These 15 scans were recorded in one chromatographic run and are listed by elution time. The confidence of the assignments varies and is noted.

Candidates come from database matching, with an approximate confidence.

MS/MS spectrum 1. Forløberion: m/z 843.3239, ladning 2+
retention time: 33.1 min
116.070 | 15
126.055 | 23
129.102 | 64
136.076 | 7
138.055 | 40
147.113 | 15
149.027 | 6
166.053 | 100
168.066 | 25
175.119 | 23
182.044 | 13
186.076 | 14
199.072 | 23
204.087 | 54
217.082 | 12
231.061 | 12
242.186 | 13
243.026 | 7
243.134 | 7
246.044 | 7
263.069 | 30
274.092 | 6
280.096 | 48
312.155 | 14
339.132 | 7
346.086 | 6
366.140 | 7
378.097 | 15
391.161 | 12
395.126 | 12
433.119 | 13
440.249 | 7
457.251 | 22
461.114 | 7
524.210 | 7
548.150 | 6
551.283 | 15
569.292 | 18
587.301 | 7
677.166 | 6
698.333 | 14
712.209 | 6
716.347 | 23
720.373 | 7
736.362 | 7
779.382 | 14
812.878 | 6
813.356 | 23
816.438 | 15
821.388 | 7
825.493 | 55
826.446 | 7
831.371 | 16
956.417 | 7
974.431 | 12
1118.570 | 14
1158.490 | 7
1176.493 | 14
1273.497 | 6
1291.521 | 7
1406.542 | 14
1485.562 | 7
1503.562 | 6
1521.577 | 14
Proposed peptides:
1) ESLKEEDE(+14.02)SDDDNM(+15.99), probability 0.90
Identified fragments:
166.053: y1
199.072: b2-H2O
217.082: b2
231.061: internal DD
242.186: internal LK
263.069: y2-NH3
280.096: y2
312.155: b3-H2O
346.086: internal DDD
378.097: y3-NH3
395.126: y3
433.119: internal SDDD
440.249: b4-H2O
569.292: b5-H2O
587.301: b5
698.333: b6-H2O
712.209: y6
716.347: b6
813.356: b7-H2O
831.371: b7
956.417: b8-H2O
974.431: b8
1158.490: b10-H2O
1176.493: b10
1273.497: b11-H2O
1291.521: b11
1406.542: b12
1503.562: b13-NH3

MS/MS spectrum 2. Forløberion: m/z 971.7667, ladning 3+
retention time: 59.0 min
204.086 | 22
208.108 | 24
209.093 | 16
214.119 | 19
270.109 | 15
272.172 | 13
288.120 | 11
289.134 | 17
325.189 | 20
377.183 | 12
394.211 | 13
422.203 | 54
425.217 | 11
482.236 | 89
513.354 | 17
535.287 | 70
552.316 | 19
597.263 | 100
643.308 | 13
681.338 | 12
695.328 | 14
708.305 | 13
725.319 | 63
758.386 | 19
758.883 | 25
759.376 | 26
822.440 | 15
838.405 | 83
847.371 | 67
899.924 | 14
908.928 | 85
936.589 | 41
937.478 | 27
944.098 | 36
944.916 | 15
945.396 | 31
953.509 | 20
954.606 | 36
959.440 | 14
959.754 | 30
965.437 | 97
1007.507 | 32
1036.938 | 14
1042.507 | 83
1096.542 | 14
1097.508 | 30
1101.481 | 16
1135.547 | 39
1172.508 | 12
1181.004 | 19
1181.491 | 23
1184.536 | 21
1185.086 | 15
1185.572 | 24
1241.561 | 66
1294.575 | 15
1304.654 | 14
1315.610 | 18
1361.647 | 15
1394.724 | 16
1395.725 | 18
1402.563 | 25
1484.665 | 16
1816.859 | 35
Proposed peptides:
1) QPVNLC(+57.02)KPSPC(+57.02)M(+15.99)NEGSC(+57.02)VLQN(+0.98)GSYR at M+1, probability 0.90
Identified fragments:
208.108: b2-H2O
209.093: b2-NH3
214.119: internal VN
289.134: internal C(+57.02)K
325.189: b3
422.203: b4-NH3
425.217: y3
482.236: y4
535.287: b5-NH3
552.316: b5
597.263: y5
695.328: b6-NH3
708.305: y6-NH3
725.319: y6
822.440: b7-H2O
838.405: y7
937.478: b8
965.437: precursor-H2O 3+
1007.507: b9-NH3
1036.938: y18 2+
1097.508: y9
1181.004: y20 2+
1184.536: y10
1241.561: y11
1294.575: y22 2+
1484.665: y13

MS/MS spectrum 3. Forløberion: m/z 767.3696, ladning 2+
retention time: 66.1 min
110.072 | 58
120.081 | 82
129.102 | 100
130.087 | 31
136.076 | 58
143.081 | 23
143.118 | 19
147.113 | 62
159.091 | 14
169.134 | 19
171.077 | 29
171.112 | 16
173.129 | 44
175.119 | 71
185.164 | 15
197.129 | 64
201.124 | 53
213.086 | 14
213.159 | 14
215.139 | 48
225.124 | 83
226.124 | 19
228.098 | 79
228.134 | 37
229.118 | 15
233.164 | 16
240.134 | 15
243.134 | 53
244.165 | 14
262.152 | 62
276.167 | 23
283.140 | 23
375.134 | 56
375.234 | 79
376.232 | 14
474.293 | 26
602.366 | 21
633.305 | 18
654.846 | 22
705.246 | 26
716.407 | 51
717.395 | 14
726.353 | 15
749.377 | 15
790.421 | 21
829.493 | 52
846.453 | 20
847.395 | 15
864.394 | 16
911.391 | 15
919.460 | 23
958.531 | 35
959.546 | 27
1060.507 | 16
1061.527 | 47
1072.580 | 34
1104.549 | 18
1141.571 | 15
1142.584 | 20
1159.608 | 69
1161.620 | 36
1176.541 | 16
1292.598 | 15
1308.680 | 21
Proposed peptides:
1) (+26.02)-SGGM(+15.99)SNELNNIISR, probability 0.90
Identified fragments:
143.081: a2
171.077: b2
175.119: y1
228.098: b3
262.152: y2
375.134: b4
375.234: y3
602.366: y5
705.246: b7
716.407: y6
829.493: y7
958.531: y8
1072.580: y9
1142.584: y10-NH3
1159.608: y10

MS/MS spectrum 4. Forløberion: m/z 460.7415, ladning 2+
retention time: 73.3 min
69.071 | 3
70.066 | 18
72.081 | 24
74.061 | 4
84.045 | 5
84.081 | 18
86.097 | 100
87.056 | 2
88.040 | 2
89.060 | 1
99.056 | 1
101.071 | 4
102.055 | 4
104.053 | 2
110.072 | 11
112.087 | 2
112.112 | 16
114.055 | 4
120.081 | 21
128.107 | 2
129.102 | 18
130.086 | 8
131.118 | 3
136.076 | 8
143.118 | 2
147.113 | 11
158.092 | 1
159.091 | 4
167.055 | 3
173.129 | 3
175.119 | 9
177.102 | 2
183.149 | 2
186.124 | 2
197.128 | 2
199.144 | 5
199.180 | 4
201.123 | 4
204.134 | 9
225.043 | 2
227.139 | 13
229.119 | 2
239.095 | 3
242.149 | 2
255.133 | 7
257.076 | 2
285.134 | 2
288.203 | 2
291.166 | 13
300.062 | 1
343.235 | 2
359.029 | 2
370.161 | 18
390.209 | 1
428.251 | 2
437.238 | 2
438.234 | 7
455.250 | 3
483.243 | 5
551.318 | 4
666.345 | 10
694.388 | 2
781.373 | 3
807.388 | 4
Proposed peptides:
1) (+26.02)-IDDLFSGK, probability 0.85
Identified fragments:
84.081: immonium K-NH3
86.097: immonium L/I
88.040: immonium D
112.112: a1
120.081: immonium F
129.102: y1-H2O
130.086: y1-NH3
147.113: y1
186.124: y2-H2O
201.123: internal DL-CO
204.134: y2
227.139: a2
229.119: internal DL
255.133: b2
291.166: y3
370.161: b3
438.234: y4
455.250: a4
483.243: b4
551.318: y5
666.345: y6
781.373: y7

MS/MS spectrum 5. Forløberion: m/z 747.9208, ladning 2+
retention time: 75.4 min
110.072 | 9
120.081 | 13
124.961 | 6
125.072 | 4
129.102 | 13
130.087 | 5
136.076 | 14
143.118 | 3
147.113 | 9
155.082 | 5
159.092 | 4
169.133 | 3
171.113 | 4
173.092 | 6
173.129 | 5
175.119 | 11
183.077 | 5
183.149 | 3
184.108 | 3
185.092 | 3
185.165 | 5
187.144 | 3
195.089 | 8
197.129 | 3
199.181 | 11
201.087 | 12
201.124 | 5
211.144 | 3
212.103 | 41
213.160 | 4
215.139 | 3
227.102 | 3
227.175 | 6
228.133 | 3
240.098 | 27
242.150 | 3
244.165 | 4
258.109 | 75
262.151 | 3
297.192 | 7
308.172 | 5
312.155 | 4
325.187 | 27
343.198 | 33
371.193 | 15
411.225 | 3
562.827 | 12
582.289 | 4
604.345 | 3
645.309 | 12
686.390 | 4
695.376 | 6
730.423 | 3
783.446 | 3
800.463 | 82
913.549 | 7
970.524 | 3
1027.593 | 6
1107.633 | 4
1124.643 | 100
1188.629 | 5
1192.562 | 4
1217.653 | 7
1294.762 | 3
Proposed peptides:
1) (+26.02)-SSGLPNIPVQTISR, probability 0.85
Identified fragments:
143.118: internal GL-CO
169.133: internal PV-CO
171.113: internal GL
173.092: a2
173.129: internal IS-CO
175.119: y1
183.077: b2-H2O
183.149: internal LP-CO
184.108: internal PN-CO
187.144: internal TI-CO
197.129: internal PV
201.087: b2
201.124: internal IS
211.144: internal LP
212.103: internal PN
215.139: internal TI
228.133: internal NI
240.098: b3-H2O
258.109: b3
262.151: y2
325.187: internal LPN
343.198: a4
371.193: b4
562.827: y10 2+
582.289: b6
604.345: y5
686.390: y6-NH3
695.376: b7
800.463: y7
913.549: y8
1027.593: y9
1124.643: y10

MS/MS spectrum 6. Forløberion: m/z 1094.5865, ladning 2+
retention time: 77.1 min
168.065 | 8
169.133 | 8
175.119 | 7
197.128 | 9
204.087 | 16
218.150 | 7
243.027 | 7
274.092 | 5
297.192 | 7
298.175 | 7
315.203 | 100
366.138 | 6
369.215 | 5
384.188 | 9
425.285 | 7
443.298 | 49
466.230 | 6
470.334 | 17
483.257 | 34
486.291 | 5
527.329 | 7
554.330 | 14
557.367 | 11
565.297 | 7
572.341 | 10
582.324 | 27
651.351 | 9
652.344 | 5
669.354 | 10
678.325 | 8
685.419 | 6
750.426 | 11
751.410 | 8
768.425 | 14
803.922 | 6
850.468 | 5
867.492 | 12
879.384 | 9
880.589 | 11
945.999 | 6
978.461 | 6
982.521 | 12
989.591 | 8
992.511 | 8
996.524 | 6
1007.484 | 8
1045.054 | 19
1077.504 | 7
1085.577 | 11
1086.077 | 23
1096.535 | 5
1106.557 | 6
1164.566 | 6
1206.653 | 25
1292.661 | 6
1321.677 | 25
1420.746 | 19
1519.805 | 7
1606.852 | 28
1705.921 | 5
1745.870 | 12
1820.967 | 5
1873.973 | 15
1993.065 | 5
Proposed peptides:
1) VPTANVSVVDLTC(+47.98)RLEKPAK, probability 0.85
Identified fragments:
169.133: a2
197.128: b2
218.150: y2
297.192: y3-H2O
298.175: b3
315.203: y3
369.215: b4
384.188: internal PTAN
425.285: y4-H2O
443.298: y4
466.230: b5-NH3
483.257: b5
527.329: internal RLEK
554.330: y5-H2O
565.297: b6-NH3
572.341: y5
582.324: b6
651.351: b7-H2O
652.344: y11-H2O 2+
669.354: b7
685.419: y6
768.425: b8
803.922: y14 2+
850.468: b9-NH3
867.492: b9
945.999: y17 2+
982.521: b10
992.511: y8
996.524: y18 2+
1045.054: y19 2+
1085.577: precursor-H2O 2+
1086.077: precursor-NH3 2+
1206.653: y10
1321.677: y11
1420.746: y12
1519.805: y13
1606.852: y14
1705.921: y15
1745.870: b16
1873.973: b17

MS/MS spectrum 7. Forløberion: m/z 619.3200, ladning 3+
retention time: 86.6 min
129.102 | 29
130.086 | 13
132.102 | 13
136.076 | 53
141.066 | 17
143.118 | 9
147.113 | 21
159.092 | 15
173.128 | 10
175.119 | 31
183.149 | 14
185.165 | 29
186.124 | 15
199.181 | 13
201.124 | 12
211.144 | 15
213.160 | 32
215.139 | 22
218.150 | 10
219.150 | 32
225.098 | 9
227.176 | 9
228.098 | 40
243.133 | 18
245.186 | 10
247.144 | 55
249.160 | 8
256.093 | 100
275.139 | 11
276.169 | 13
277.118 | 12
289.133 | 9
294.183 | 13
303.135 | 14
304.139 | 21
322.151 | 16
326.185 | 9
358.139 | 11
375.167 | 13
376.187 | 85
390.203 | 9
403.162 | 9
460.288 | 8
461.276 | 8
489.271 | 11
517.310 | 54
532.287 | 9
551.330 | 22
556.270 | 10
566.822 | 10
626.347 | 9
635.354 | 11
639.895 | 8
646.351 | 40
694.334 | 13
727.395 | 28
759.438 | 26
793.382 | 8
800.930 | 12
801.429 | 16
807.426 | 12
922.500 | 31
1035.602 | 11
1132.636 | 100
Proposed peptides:
1) (+26.02)-NDFPSHPLYLEGALTR, probability 0.90
Identified fragments:
136.076: immonium Y
141.066: b1
175.119: y1
183.149: internal PL-CO
186.124: y3-H2O 2+
211.144: internal PL
215.139: internal LT
225.098: internal SH
228.098: a2
243.133: internal LE
256.093: b2
276.169: y2
304.139: internal PSH-H2O
322.151: internal PSH
375.167: a3
403.162: b3
460.288: y4
517.310: y5
532.287: internal PSHPL
566.822: y10 2+
626.347: y11-H2O 2+
635.354: y11 2+
646.351: y6
727.395: y13 2+
759.438: y7
800.930: y14 2+
801.429: y14 2+ 13C
922.500: y8
1132.636: y10

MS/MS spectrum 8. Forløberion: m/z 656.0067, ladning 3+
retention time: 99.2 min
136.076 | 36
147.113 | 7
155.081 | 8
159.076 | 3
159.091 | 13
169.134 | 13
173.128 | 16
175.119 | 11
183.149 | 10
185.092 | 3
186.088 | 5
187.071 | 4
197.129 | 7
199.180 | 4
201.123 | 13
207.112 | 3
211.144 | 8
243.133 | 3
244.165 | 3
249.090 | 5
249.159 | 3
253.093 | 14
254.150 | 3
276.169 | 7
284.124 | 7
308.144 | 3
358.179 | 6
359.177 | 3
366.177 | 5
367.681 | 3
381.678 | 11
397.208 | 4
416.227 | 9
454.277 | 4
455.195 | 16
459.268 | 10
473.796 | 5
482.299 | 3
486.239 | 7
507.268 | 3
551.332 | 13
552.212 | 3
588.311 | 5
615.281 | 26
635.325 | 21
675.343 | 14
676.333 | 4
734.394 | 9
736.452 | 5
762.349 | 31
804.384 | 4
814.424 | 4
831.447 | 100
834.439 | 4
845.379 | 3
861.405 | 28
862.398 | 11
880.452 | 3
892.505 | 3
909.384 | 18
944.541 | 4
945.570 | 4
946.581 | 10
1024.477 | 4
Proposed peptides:
1) (+42.01)-LAMQEFM(+15.99)ILPVGAANFR, probability 0.85
Identified fragments:
175.119: y1
254.150: internal PVG
358.179: b3
416.227: y8 2+
486.239: b4
507.268: y4
552.212: internal QEFM(+15.99)
615.281: b5
635.325: y6
734.394: y7
762.349: b6
814.424: y8-NH3
831.447: y8
909.384: b7

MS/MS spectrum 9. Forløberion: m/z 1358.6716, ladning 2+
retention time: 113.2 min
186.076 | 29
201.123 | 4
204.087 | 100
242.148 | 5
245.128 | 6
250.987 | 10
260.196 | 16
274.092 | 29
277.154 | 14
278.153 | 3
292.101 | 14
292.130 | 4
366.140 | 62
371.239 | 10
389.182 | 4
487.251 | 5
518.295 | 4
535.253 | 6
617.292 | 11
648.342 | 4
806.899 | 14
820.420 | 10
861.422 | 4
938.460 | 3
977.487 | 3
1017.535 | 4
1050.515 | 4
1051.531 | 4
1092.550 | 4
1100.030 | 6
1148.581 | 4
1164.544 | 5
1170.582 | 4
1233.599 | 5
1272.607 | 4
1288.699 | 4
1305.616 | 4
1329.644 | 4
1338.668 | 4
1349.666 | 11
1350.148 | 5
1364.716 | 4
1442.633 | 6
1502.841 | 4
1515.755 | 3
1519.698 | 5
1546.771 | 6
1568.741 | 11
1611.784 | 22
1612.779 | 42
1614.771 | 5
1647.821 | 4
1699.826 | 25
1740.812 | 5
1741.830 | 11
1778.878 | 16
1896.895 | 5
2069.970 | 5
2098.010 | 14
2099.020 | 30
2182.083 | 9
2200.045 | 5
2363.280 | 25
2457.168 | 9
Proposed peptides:
1) YLLQYQEPIPC(+57.02)EQLVTALC(+57.02)DIK + a sodium ion in place of a proton (+21.982 Da) (site open), probability 0.40
Identified fragments:
260.196: y2
277.154: b2
518.295: b4
535.253: y4
648.342: y5
820.420: y7
938.460: b7
1100.030: y18 2+
1148.581: b9
1349.666: precursor-H2O 2+
1350.148: precursor-NH3 2+
1568.741: y13
1778.878: y15
1896.895: b15
2182.083: b18
2457.168: b20

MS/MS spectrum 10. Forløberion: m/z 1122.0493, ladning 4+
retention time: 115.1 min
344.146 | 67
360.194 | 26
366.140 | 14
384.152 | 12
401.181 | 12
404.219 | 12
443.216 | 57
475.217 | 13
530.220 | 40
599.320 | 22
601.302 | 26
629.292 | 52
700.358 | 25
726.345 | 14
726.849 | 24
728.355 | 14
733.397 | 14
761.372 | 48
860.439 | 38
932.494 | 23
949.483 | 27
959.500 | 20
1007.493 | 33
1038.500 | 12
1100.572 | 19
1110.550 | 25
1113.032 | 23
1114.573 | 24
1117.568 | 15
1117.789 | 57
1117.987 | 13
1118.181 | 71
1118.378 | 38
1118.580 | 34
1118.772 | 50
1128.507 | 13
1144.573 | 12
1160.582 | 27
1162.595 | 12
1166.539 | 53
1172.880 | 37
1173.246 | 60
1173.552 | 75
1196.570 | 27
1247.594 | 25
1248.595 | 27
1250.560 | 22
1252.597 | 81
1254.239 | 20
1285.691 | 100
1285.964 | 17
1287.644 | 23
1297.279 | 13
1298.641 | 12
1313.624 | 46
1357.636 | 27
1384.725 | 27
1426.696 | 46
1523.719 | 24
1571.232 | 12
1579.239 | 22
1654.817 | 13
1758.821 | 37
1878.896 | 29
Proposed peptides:
1) WVDEVVPAAPYVTTLETLDKYNC(+57.02)DFC(+57.02)VHGNDITLTVDGR at M+2, probability 0.60
Identified fragments:
344.146: internal VDE
401.181: b3
443.216: internal VDEV
530.220: b4
599.320: internal PAAPYV
629.292: b5
728.355: b6
949.483: b9-H2O
1114.573: b20 2+
1128.507: y19 2+
1160.582: y11
1172.880: y30 3+
1196.570: y31 3+
1252.597: y33 3+
1579.239: y27 2+
1758.821: y30 2+

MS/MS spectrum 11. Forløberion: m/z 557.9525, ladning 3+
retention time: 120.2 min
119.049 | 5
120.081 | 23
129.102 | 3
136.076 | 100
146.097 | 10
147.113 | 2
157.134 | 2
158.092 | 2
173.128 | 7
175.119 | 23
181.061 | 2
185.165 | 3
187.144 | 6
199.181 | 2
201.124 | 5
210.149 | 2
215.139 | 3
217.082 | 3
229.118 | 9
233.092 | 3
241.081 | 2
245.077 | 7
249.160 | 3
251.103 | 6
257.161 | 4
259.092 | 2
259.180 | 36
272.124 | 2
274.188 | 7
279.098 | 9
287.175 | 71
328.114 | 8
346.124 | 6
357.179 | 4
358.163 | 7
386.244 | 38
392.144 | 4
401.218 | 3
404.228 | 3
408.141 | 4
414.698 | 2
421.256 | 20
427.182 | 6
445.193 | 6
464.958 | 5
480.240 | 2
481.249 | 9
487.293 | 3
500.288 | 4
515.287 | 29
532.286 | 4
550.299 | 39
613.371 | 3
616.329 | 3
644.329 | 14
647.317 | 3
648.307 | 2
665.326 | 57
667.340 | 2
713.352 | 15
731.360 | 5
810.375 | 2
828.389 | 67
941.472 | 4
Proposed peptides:
1) (+26.02)-IFVEESIYDEFVR, probability 0.90
Identified fragments:
120.081: immonium F
136.076: immonium Y
158.092: y1-NH3
173.128: internal SI-CO
175.119: y1
201.124: internal SI
217.082: internal ES
229.118: internal VE
241.081: internal EE-H2O
245.077: internal DE
251.103: internal YD-CO
257.161: y2-NH3
259.092: internal EE
259.180: a2
274.188: y2
279.098: internal YD
287.175: b2
328.114: internal EES-H2O
346.124: internal EES
358.163: internal VEE
386.244: b3
392.144: internal DEF
404.228: y3-NH3
408.141: internal YDE
414.698: y6 2+
421.256: y3
445.193: internal VEES
487.293: a4
515.287: b4
532.286: y4-H2O
550.299: y4
644.329: b5
647.317: y5-H2O
665.326: y5
713.352: b6-H2O
731.360: b6
810.375: y6-H2O
828.389: y6
941.472: y7

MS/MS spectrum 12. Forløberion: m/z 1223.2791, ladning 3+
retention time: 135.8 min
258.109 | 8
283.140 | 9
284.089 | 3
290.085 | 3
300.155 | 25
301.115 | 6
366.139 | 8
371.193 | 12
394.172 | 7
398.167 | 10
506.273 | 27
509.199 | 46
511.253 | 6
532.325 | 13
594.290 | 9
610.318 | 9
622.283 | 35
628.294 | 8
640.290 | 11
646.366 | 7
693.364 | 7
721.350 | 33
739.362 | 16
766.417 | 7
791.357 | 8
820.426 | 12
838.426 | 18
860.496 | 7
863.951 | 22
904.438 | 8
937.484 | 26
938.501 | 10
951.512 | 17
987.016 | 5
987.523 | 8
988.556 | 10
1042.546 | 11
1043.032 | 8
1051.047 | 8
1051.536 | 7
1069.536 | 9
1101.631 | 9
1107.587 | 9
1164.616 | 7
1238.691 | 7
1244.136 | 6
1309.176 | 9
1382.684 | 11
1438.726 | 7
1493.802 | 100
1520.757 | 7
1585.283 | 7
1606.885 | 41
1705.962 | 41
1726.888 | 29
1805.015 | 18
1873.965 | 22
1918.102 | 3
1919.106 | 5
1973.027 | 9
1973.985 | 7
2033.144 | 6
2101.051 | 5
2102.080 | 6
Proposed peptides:
1) DALAQEYLM(+15.99)EC(+57.02)IIQVFPDEFHLQTLNPFLR at M+1, probability 0.65
2) DALAQEYLM(+15.99)EC(+57.02)IIQ(+0.98)VFPDEFHLQTLNPFLR, probability 0.20
The extra dalton could be deamidation or an isotope peak.
Identified fragments, taking the likeliest candidate:
300.155: b3
371.193: b4
532.325: y4
628.294: b6
646.366: y5
791.357: b7
860.496: y7
863.951: y14 2+
904.438: b8
937.484: y15 2+
987.016: y16 2+
987.523: y16 2+ 13C
988.556: y8
1042.546: y17-NH3 2+
1051.047: y17 2+
1101.631: y9
1107.587: y18 2+
1238.691: y10
1244.136: y20 2+
1438.726: y23 2+
1726.888: y14
1873.965: y15
1973.027: y16

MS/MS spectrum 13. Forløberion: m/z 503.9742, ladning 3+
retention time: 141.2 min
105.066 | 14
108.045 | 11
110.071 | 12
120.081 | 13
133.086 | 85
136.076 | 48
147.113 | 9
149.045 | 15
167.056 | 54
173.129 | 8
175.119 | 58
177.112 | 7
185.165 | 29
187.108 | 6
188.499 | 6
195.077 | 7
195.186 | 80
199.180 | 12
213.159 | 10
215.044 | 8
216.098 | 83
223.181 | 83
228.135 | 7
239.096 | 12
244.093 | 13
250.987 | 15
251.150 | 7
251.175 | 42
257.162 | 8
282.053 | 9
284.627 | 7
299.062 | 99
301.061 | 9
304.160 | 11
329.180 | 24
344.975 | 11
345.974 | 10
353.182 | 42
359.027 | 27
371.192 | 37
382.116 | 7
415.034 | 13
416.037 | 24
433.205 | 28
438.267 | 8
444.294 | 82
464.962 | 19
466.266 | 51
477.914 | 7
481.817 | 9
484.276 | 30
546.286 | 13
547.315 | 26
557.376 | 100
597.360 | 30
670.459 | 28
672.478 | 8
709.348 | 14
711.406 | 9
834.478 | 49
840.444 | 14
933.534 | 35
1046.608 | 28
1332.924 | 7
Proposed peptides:
1) (+26.02)-ISGSILNELIGLVR, probability 0.85
Identified fragments:
175.119: y1
257.162: y2-NH3
353.182: b4-H2O
371.192: b4
444.294: y4
466.266: b5-H2O
484.276: b5
557.376: y5
597.360: b6
670.459: y6
711.406: b7
840.444: b8

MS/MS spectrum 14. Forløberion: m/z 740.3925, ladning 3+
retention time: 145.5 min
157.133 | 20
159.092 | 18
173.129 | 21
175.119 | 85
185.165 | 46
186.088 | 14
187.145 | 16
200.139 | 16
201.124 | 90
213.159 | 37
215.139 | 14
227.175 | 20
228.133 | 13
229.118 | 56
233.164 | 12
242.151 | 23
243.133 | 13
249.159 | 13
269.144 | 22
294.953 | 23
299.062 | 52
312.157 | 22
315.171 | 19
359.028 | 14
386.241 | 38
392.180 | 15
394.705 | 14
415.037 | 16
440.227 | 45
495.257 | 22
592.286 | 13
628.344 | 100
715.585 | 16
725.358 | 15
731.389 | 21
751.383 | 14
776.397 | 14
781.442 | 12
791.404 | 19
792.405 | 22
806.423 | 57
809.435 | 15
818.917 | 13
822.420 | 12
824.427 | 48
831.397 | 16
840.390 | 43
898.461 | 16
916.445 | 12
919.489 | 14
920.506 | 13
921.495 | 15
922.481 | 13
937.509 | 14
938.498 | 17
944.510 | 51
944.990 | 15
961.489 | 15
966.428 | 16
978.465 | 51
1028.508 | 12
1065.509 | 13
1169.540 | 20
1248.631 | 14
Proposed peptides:
1) (+26.02)-HYLPLSSILDTLDVMAYNK, probability 0.85
Identified fragments:
269.144: b4 2+
440.227: b3
495.257: y4
725.358: y6
776.397: y14-H2O 2+
806.423: b7-H2O
824.427: b7
840.390: y7
898.461: b16 2+
919.489: b8-H2O
937.509: b8
938.498: y17-NH3 2+
1028.508: b18-NH3 2+
1169.540: y10

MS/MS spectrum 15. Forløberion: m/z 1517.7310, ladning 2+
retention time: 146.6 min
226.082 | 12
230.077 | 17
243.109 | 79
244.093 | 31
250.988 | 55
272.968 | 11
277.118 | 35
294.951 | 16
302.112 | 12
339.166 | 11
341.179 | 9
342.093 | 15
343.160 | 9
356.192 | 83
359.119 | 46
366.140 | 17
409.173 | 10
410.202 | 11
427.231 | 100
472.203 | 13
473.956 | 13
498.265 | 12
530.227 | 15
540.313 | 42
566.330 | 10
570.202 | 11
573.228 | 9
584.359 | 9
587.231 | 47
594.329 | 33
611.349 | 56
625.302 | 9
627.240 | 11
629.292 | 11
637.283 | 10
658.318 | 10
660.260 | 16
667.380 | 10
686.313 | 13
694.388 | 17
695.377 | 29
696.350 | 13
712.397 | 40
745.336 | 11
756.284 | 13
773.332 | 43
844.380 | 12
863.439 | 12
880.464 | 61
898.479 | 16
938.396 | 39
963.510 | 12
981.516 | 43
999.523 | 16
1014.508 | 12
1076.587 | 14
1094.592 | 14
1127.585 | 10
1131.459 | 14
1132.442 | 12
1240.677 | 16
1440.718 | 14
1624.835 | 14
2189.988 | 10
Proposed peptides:
1) NQLALATWTIQGAANALSGDVWDIDNEF at M+1, probability 0.80
2) NQLALATWTIQGAAN(+0.98)ALSGDVWDIDNEF, probability 0.10
The extra dalton could be deamidation or an isotope peak.
Identified fragments, taking the likeliest candidate:
226.082: b2-NH3
230.077: internal DN
243.109: b2
244.093: internal NE
277.118: y2-H2O
302.112: internal WD
339.166: b3-NH3
343.160: internal IDN
356.192: b3
359.119: internal DNE
409.173: y3
410.202: b4-NH3
427.231: b4
472.203: internal IDNE
530.227: internal WDID
540.313: b5
594.329: b6-NH3
611.349: b6
637.283: y5
694.388: b7-H2O
695.377: b7-NH3
712.397: b7
880.464: b8-H2O
898.479: b8
938.396: y7
981.516: b9-H2O
999.523: b9
1094.592: b10-H2O
1240.677: b11
1624.835: b16

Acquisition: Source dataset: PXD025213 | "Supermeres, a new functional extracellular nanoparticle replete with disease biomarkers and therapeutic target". Species: Homo sapiens. Extracellular nanoparticles (small extracellular vesicles, non-vesicular fractions, exomeres and supermeres) were isolated from DiFi colorectal cancer cells by sequential ultracentrifugation and iodixanol gradients. Their proteomes were compared by LC-MS/MS to define the protein content of supermeres. Protein cleavage by trypsin. Instrument: Q Exactive Plus; fragmentation: HCD.